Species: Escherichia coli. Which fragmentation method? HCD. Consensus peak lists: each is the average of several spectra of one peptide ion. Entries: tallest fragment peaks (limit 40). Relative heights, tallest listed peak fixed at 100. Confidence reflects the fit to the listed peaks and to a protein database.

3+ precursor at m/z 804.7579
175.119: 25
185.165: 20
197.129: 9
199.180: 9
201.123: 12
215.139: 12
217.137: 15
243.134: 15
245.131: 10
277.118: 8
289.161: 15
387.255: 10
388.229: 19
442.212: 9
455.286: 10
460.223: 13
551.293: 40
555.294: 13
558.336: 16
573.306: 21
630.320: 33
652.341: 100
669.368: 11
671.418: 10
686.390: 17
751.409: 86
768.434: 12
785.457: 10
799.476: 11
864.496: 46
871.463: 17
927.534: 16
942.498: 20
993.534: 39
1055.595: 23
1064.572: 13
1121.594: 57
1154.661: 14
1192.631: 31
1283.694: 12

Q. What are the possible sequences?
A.
1. MLNTLIVGASGYAGAELVTYVNR, 99%

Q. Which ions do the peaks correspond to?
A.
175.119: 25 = y1
185.165: 20 = ?
197.129: 9 = int(TL-H2O)
199.180: 9 = ?
201.123: 12 = int(VT)
215.139: 12 = int(TL)
217.137: 15 = a2
243.134: 15 = int(EL)
245.131: 10 = b2
277.118: 8 = ?
289.161: 15 = y2
387.255: 10 = ?
388.229: 19 = y3
442.212: 9 = b4-H2O
455.286: 10 = ?
460.223: 13 = b4
551.293: 40 = y4
555.294: 13 = b5-H2O
558.336: 16 = ?
573.306: 21 = b5
630.320: 33 = ?
652.341: 100 = y5
669.368: 11 = b6-NH3
671.418: 10 = ?
686.390: 17 = b6
751.409: 86 = y6
768.434: 12 = b7-NH3
785.457: 10 = b7
799.476: 11 = ?
864.496: 46 = y7
871.463: 17 = ?
927.534: 16 = ?
942.498: 20 = ?
993.534: 39 = y8
1055.595: 23 = ?
1064.572: 13 = y9
1121.594: 57 = y10
1154.661: 14 = ?
1192.631: 31 = y11
1283.694: 12 = ?